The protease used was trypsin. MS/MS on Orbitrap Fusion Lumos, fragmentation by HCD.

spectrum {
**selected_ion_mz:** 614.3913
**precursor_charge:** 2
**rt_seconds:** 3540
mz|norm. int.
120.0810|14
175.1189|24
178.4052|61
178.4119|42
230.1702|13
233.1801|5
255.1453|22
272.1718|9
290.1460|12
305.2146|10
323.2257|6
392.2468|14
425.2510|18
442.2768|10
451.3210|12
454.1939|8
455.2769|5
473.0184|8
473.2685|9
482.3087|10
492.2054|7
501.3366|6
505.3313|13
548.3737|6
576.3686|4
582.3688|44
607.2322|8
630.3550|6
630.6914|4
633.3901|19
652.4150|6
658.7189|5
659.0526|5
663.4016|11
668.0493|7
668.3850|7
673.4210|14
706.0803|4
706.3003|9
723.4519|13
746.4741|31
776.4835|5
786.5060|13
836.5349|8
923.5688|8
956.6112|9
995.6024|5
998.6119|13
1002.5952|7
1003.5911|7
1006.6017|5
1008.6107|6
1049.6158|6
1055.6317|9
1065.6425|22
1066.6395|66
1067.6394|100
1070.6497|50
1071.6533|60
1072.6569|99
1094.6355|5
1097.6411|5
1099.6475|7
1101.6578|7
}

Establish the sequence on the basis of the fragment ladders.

The precursor, m/z 614.3913 with charge state 2+, has neutral mass 1226.768 Da.

Reading the y ions from the C-terminus, with water plus a proton (19.018) as the start:
y1 175.1189: +156.1011 = R
y2 272.1718: +97.0529 = P
y4 482.3087: +210.1369 = a gap that may be L/I + P (this step gives no order)
y6 723.4519: +241.1432 = a gap that may be L/I + Q (this step gives no order)
y7 836.5349: +113.0830 = L/I
Step from the last y ion to MH+: 391.24 = S with the terminal +304.21

The b series goes from the N-terminus, and its starting value is a proton (1.007):
b1 392.2468: +391.2395 = S with the terminal +304.21
b2 505.3313: +113.0845 = L/I
b3 633.3901: +128.0588 = Q
b4 746.4741: +113.0840 = L/I
b6 956.6112: +210.1371 = a gap that may be L/I + P (this step gives no order)
Difference between MH+ less water and the last b ion: 253.15 = a gap that may be P + R (this step gives no order)

That gives [TMTpro]-SLQL[gap 210.1371]PR; these steps do not settle the rest. L = Leu or Ile.

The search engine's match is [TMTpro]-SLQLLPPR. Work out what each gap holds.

210.1371: LP, 210.137 by calculation
The peptide's calculated mass is 1226.767 Da.

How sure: 0.95
Annotation:
- 175.1189: y1
- 255.1453: y2-NH3
- 272.1718: y2
- 305.2146: cleaved tag
- 392.2468: b1
- 482.3087: y4
- 505.3313: b2
- 633.3901: b3
- 723.4519: y6
- 746.4741: b4
- 836.5349: y7
- 956.6112: b6